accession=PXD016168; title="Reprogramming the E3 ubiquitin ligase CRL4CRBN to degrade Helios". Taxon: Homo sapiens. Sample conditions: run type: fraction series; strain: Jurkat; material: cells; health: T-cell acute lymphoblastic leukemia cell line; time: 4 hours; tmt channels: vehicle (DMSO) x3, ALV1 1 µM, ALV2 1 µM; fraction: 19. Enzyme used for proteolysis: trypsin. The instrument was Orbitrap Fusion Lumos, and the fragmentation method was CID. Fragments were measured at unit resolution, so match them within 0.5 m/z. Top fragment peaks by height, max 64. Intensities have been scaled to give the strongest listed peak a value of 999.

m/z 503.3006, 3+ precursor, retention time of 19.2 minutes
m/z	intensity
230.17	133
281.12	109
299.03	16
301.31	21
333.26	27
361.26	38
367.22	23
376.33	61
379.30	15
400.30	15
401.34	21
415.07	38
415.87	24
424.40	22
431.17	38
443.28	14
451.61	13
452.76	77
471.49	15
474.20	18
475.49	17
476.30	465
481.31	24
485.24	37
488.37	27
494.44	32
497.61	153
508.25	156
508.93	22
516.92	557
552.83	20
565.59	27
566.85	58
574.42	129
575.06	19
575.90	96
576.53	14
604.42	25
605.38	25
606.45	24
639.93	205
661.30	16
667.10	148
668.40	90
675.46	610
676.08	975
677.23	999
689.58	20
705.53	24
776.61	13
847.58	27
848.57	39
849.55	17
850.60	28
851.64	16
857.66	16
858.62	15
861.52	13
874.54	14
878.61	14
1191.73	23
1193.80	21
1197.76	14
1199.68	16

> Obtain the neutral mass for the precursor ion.
(m/z − 1.00728) × 3 = 1506.880 Da.

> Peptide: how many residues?
7 amino acid residues.

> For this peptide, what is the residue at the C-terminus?
Lysine, written K.

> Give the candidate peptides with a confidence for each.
{"(tmt)-MDQGNK(tmt)K(tmt)": 0.99}

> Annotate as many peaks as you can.
333.26 = a1, 361.26 = b1, 376.33 = y1, 424.40 = y3++, 452.76 = y4++, 476.30 = b2, 497.61 = parent-H2O+++, 508.25 = y5-NH3++ or y5-H2O++, 516.92 = y5++, 566.85 = b6++, 574.42 = y6++, 604.42 = b3, 847.58 = y3

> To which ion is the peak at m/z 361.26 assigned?
mz=361.26; ion=b1; description=the first residue (M), charge 1+